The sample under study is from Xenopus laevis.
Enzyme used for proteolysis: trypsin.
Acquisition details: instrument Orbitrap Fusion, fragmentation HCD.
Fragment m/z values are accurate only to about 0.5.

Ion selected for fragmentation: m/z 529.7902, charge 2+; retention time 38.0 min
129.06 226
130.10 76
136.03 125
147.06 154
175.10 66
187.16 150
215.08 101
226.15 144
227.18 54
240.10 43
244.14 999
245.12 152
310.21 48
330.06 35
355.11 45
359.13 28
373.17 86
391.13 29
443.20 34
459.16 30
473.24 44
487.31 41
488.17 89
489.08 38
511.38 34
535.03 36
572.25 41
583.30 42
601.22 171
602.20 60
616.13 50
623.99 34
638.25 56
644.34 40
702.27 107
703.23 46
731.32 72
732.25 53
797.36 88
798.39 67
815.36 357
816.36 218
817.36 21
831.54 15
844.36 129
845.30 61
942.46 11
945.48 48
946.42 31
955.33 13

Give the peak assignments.
y1-H2O	129.06
y1	147.06
a2	187.16
b2	215.08
y2-H2O	226.15
y2	244.14
b3-H2O	310.21
y3	359.13
b4	443.20
y8^2	473.24
y4	487.31
b5	572.25
y6	731.32
b7-H2O	797.36
b7	815.36
b7 isotope	816.36
y7	844.36
y7 isotope	845.30
y8	945.48
y8 isotope	946.42

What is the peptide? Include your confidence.
1. LTLDEKDPK (confidence 0.99)

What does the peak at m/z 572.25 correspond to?
The signal at m/z 572.25 corresponds to b5, namely the first 5 residues (LTLDE), charge 1+.

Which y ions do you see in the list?
y1, y2, y3, y4, y6, y7 and y8.